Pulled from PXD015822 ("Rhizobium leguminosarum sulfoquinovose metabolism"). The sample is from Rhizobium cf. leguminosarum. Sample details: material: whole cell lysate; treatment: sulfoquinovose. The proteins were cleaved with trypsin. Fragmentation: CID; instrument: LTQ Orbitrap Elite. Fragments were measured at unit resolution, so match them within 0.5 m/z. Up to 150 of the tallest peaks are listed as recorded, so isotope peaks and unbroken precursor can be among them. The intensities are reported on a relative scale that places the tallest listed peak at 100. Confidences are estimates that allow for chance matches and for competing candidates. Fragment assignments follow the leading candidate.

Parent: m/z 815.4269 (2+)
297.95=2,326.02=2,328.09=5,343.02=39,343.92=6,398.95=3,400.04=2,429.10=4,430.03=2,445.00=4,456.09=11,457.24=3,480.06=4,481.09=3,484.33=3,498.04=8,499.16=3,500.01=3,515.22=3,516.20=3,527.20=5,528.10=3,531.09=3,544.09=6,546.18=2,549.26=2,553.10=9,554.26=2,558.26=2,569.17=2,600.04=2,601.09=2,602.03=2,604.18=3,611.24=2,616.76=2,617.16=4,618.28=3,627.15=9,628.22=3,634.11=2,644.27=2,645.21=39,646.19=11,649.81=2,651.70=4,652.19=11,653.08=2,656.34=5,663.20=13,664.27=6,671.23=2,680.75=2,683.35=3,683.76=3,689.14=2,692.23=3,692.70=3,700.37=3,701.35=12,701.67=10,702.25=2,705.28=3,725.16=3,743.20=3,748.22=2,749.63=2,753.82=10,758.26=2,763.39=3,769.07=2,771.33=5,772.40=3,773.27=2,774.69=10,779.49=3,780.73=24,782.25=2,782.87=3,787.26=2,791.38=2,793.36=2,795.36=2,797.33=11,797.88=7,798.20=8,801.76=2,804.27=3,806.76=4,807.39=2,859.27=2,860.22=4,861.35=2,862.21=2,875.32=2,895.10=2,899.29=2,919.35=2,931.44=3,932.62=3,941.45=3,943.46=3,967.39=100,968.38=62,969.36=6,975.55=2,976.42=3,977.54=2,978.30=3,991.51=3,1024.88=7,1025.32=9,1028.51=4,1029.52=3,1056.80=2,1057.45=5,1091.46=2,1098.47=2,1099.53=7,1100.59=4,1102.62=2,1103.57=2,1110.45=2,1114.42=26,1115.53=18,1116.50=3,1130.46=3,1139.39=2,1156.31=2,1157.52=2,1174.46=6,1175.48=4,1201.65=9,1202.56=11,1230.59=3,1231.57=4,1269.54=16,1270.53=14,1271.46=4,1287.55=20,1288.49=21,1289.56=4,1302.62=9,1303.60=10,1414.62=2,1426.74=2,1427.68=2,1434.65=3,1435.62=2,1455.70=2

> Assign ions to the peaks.
343.02	y3 +PAR
456.09	y4 +L
527.20	y5 +A
656.34	y6 +E
771.33	y7 +D
967.39	y9 +PV
1114.42	y10 +F
1201.65	y11 +S
1302.62	y12 +T
652.19	y12^2
701.35	y13^2 +V
328.09	b3 +DIV
429.10	b4 +T
516.20	b5 +S
663.20	b6 +F
859.27	b8 +PV
1174.46	b11 +DEA
1287.55	b12 +L
498.04	b5-H2O
645.21	b6-H2O
1269.54	b12-H2O
430.03	b4 isotope
457.24	y4 isotope
499.16	b5-H2O isotope
646.19	b6-H2O isotope
664.27	b6 isotope
968.38	y9 isotope
1115.53	y10 isotope
1175.48	b11 isotope
1270.53	b12-H2O isotope

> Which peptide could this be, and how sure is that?
DIVTSFPVDEALPAR
Match probability: 99%
Could also be: none found